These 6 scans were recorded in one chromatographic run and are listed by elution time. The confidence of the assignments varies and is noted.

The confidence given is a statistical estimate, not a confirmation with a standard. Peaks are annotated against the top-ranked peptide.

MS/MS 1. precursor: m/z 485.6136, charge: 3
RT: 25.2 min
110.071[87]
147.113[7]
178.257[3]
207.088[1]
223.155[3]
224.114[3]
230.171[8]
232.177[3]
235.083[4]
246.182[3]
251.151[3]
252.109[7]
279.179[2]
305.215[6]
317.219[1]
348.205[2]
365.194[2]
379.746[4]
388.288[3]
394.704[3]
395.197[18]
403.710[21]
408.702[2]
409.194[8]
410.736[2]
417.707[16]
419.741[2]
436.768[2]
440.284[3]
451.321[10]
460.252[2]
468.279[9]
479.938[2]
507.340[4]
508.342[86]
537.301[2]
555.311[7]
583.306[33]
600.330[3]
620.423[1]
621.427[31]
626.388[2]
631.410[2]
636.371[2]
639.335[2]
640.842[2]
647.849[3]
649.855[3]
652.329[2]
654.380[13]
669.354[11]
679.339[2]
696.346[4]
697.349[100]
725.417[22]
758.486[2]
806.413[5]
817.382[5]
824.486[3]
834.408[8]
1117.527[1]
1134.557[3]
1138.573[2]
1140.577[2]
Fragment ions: 451.321 (y1 +K[TMTpro]) | 508.342 (y2 +G) | 621.427 (y3 +L) | 758.486 (y4 +H) | 379.746 (y4 2+) | 436.768 (y5 2+ +N) | 468.279 (b1 +[TMTpro]-Y) | 583.306 (b2 +D) | 697.349 (b3 +N) | 834.408 (b4 +H) | 417.707 (b4 2+) | 679.339 (b3-H2O) | 817.382 (b4-NH3) | 408.702 (b4-H2O 2+) | 409.194 (b4-NH3 2+) | 440.284 (a1) | 555.311 (a2) | 669.354 (a3) | 806.413 (a4) | 479.938 (precursor-NH3 3+) | 223.155 (internal HL-CO) | 224.114 (internal NH-CO) | 251.151 (internal HL) | 252.109 (internal NH) | 365.194 (internal NHL) | 110.071 (immonium H) | 305.215 (intact tag)
Candidate sequences:
* [TMTpro]-YDNHLGK[TMTpro] 99%

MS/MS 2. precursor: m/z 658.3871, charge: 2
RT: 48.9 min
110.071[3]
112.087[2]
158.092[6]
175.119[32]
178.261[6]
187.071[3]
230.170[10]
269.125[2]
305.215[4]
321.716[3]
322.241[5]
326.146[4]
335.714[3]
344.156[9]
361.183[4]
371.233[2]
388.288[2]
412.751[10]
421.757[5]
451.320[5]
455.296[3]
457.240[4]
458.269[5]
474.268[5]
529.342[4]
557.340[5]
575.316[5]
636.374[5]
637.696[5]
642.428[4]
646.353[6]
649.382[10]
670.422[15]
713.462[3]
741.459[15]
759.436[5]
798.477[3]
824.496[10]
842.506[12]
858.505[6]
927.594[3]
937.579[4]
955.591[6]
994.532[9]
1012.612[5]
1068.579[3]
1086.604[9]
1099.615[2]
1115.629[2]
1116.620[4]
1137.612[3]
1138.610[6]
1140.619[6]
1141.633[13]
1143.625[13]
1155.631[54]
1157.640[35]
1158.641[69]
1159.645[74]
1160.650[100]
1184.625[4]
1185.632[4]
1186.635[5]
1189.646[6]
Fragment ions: 175.119 (y1 +R) | 361.183 (y3 +GE) | 474.268 (y4 +L) | 575.316 (y5 +T) | 646.353 (y6 +A) | 759.436 (y7 +L) | 858.505 (y8 +V) | 458.269 (b1 +[TMTpro]-H[Oxidation]) | 557.340 (b2 +V) | 670.422 (b3 +L) | 741.459 (b4 +A) | 371.233 (b4 2+) | 842.506 (b5 +T) | 421.757 (b5 2+) | 955.591 (b6 +L) | 1012.612 (b7 +G) | 158.092 (y1-NH3) | 344.156 (y3-NH3) | 457.240 (y4-NH3) | 824.496 (b5-H2O) | 412.751 (b5-H2O 2+) | 937.579 (b6-H2O) | 529.342 (a2) | 642.428 (a3) | 713.462 (a4) | 927.594 (a6) | 649.382 (precursor-H2O 2+) | 110.071 (immonium H) | 112.087 (immonium R-NH3) | 305.215 (intact tag)
Candidate sequences:
* [TMTpro]-H[Oxidation]VLATLGER 90%

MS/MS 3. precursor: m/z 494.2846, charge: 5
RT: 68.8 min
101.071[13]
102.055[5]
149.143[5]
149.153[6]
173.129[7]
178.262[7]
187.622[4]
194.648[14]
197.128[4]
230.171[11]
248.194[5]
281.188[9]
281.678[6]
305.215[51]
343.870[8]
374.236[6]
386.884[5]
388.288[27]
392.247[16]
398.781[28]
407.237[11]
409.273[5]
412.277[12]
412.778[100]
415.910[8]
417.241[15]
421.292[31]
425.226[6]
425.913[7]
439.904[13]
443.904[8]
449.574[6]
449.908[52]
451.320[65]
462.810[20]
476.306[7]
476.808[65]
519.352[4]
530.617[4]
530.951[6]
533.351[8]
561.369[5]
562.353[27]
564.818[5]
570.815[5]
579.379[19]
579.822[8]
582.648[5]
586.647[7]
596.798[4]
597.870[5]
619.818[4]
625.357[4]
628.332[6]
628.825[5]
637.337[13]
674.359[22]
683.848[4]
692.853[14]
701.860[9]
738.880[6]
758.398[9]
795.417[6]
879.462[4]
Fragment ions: 451.320 (y1 +K[TMTpro]) | 579.379 (y2 +Q) | 579.822 (y7 2+) | 637.337 (y8 2+ +D) | 701.860 (y9 2+ +E) | 758.398 (y10 2+ +L) | 392.247 (b1 +[TMTpro]-S) | 412.778 (b2 2+ +K[TMTpro]) | 476.808 (b3 2+ +Q) | 533.351 (b4 2+ +L) | 597.870 (b5 2+ +E) | 738.880 (b7 2+ +DE[Cation:Ca]) | 795.417 (b8 2+ +L) | 561.369 (y2-H2O) | 562.353 (y2-NH3) | 281.678 (y2-NH3 2+) | 570.815 (y7-H2O 2+) | 628.332 (y8-H2O 2+) | 628.825 (y8-NH3 2+) | 692.853 (y9-H2O 2+) | 879.462 (b10-H2O 2+) | 101.071 (immonium Q) | 102.055 (immonium E) | 305.215 (intact tag)
Candidate sequences:
* [TMTpro]-SK[TMTpro]QLEDELVSLQK[TMTpro] + a calcium ion in place of two protons (+37.947 Da) (site open) 90%

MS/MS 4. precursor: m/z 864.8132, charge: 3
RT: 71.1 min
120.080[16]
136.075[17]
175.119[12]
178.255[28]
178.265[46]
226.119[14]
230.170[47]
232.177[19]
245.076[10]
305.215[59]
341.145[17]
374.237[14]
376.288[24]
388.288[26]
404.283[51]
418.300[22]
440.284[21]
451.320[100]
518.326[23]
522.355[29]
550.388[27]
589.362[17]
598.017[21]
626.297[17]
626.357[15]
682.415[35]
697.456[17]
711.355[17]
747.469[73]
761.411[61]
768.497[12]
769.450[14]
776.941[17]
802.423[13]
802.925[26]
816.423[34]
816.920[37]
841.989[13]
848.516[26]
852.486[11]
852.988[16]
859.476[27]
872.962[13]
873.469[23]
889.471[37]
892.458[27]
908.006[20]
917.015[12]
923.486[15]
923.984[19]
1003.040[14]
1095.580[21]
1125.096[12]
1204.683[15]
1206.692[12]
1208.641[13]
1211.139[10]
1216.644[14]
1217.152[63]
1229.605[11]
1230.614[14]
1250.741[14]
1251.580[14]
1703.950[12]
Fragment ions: none made
Candidate sequences: no peptide assigned

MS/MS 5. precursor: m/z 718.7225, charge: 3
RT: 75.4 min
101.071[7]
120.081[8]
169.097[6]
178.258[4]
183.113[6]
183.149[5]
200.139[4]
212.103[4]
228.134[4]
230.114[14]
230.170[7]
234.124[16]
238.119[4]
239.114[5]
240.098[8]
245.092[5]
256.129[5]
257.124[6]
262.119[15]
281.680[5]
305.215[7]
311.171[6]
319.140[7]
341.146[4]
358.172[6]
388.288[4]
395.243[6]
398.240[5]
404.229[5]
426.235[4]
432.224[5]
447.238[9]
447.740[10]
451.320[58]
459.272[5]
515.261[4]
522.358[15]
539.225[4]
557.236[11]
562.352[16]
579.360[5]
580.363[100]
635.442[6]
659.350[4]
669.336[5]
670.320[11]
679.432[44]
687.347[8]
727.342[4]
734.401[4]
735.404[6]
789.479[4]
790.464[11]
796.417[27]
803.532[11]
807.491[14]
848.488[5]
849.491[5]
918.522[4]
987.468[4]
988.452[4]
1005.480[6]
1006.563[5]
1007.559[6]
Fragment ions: 451.320 (y1 +K[TMTpro]) | 580.363 (y2 +E) | 679.432 (y3 +V) | 807.491 (y4 +Q) | 918.522 (y15 2+) | 262.119 (b2 +NF) | 319.140 (b3 +G) | 687.347 (b7) | 1005.480 (b11) | 562.352 (y2-H2O) | 281.680 (y2-H2O 2+) | 789.479 (y4-H2O) | 790.464 (y4-NH3) | 395.243 (y4-H2O 2+) | 459.272 (y5-H2O 2+) | 245.092 (b2-NH3) | 557.236 (b6-NH3) | 669.336 (b7-H2O) | 670.320 (b7-NH3) | 727.342 (b8-NH3) | 987.468 (b11-H2O) | 988.452 (b11-NH3) | 234.124 (a2) | 659.350 (a7) | 200.139 (internal QV-CO) | 212.103 (internal TQ-H2O) | 228.134 (internal QV) | 230.114 (internal TQ) | 238.119 (internal GPT-H2O) | 256.129 (internal GPT) | 257.124 (internal QQ) | 358.172 (internal TQQ) | 426.235 (internal PTGIG) | 101.071 (immonium Q) | 120.081 (immonium F) | 305.215 (intact tag)
Candidate sequences:
* NFGPTGIGFGGLTQQVEK[TMTpro] 90%

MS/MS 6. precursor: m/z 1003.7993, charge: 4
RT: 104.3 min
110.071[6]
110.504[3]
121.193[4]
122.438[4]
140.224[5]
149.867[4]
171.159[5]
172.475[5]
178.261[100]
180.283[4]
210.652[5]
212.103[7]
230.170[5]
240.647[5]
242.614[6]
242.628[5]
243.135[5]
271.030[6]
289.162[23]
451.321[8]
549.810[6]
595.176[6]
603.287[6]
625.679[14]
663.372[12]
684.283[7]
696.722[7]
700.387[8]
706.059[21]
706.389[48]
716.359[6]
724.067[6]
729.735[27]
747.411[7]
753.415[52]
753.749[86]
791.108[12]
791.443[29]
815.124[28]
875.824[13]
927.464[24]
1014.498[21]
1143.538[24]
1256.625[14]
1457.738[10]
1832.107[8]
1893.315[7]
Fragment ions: 289.162 (y2 +NR) | 603.287 (y5 +QAD) | 927.464 (y8 +PNI) | 1014.498 (y9 +S) | 1143.538 (y10 +E) | 1256.625 (y11 +L) | 549.810 (b7 2+) | 625.679 (b11 3+) | 663.372 (b12 3+ +L) | 706.059 (b13 3+ +Q) | 729.735 (b14 3+ +A) | 753.415 (b15 3+ +A) | 791.108 (b16 3+ +I) | 110.071 (immonium H) | 706.389 (b13 3+ M+1) | 753.749 (b15 3+ M+1) | 791.443 (b16 3+ M+1)
Candidate sequences:
* [TMTpro]-VIDLTHDNK[TMTpro]DDLQAAIALSLLESPNIQADNR via the M+1 peak 85%
* other 15%

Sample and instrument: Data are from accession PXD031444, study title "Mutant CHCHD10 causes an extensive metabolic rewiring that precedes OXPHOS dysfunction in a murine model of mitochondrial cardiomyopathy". Material from Mus musculus was analysed. The sample: material: heart. Proteolytic enzyme: trypsin. The measurements used Orbitrap Fusion Lumos as the mass spectrometer and HCD for fragmentation.